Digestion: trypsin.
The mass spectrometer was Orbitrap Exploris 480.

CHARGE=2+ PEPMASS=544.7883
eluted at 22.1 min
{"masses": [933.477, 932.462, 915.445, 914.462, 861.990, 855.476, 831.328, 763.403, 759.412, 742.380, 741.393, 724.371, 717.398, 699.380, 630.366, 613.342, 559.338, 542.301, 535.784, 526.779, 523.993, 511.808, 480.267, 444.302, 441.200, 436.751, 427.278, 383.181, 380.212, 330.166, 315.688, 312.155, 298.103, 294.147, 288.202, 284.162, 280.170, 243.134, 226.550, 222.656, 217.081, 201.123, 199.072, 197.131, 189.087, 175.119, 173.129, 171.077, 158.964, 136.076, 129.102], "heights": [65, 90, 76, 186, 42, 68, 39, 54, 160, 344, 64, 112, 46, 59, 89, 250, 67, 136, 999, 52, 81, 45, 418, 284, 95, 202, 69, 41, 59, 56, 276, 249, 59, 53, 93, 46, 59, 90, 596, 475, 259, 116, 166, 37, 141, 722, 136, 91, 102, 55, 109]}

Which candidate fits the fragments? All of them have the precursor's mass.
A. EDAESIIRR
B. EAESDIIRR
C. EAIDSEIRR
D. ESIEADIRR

ESIEADIRR, option D.

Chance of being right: 98%
Ion assignments:
173.129,int(SI-CO)
175.119,y1
189.087,a2
199.072,b2-H2O
201.123,int(SI)
217.081,b2
243.134,int(IE)
280.170,y4^2+
312.155,b3-H2O
315.688,y5^2+
330.166,b3
380.212,y6^2+
427.278,y3-NH3
436.751,y7^2+
441.200,b4-H2O
444.302,y3
480.267,y8^2+
535.784,precursor-H2O^2+
542.301,y4-NH3
559.338,y4
613.342,y5-NH3
630.366,y5
741.393,y6-H2O
742.380,y6-NH3
759.412,y6
855.476,y7-NH3
914.462,b8